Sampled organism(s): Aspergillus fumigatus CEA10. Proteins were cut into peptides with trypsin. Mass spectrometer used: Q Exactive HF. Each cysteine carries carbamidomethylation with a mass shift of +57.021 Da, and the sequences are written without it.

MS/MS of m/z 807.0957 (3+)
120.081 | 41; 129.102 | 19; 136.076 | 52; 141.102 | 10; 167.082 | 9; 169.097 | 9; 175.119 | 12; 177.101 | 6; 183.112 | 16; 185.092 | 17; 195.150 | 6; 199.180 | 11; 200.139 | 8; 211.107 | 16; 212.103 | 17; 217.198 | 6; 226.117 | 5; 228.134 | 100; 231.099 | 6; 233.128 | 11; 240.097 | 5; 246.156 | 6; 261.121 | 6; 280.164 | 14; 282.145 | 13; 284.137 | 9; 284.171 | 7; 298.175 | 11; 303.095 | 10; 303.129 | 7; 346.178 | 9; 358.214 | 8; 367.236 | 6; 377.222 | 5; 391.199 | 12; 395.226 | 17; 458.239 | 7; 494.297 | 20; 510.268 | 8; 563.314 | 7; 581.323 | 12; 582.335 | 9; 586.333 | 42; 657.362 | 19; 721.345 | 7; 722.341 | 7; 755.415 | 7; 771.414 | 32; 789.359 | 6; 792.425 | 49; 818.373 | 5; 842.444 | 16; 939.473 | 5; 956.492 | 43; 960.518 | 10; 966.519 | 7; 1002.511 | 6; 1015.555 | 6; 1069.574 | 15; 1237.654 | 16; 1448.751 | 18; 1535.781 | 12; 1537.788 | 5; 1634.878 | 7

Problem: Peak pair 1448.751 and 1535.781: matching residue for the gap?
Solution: It works out to 87.030, which fits serine (S) (residue mass 87.032).

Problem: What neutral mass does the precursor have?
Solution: 2418.265 Da, obtained as 3 × (m/z − 1.00728).

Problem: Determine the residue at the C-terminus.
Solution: K, that is, lysine.

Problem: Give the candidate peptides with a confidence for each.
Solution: INYPPSIVSPNPALNANAPADRK (high)

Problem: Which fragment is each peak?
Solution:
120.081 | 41 [unknown]; 129.102 | 19 [y1-H2O]; 136.076 | 52 [imm(Y)]; 141.102 | 10 [int. PA-CO]; 167.082 | 9 [int. PS-H2O]; 169.097 | 9 [int. PA]; 175.119 | 12 [unknown]; 177.101 | 6 [unknown]; 183.112 | 16 [unknown]; 185.092 | 17 [int. PS]; 195.150 | 6 [unknown]; 199.180 | 11 [unknown]; 200.139 | 8 [a2]; 211.107 | 16 [b2-NH3]; 212.103 | 17 [int. PN]; 217.198 | 6 [unknown]; 226.117 | 5 [unknown]; 228.134 | 100 [b2]; 231.099 | 6 [unknown]; 233.128 | 11 [int. YP-CO]; 240.097 | 5 [unknown]; 246.156 | 6 [unknown]; 261.121 | 6 [int. YP]; 280.164 | 14 [int. PSI-H2O]; 282.145 | 13 [int. PPS]; 284.137 | 9 [unknown]; 284.171 | 7 [unknown]; 298.175 | 11 [int. PSI]; 303.095 | 10 [unknown]; 303.129 | 7 [unknown]; 346.178 | 9 [unknown]; 358.214 | 8 [unknown]; 367.236 | 6 [unknown]; 377.222 | 5 [unknown]; 391.199 | 12 [b3]; 395.226 | 17 [int. PPSI]; 458.239 | 7 [unknown]; 494.297 | 20 [int. PPSIV]; 510.268 | 8 [unknown]; 563.314 | 7 [unknown]; 581.323 | 12 [unknown]; 582.335 | 9 [unknown]; 586.333 | 42 [y5]; 657.362 | 19 [y6]; 721.345 | 7 [unknown]; 722.341 | 7 [unknown]; 755.415 | 7 [unknown]; 771.414 | 32 [y7]; 789.359 | 6 [unknown]; 792.425 | 49 [unknown]; 818.373 | 5 [unknown]; 842.444 | 16 [y8]; 939.473 | 5 [y9-NH3]; 956.492 | 43 [y9]; 960.518 | 10 [unknown]; 966.519 | 7 [y19²⁺]; 1002.511 | 6 [unknown]; 1015.555 | 6 [unknown]; 1069.574 | 15 [y10]; 1237.654 | 16 [y12]; 1448.751 | 18 [y14]; 1535.781 | 12 [y15]; 1537.788 | 5 [unknown]; 1634.878 | 7 [y16]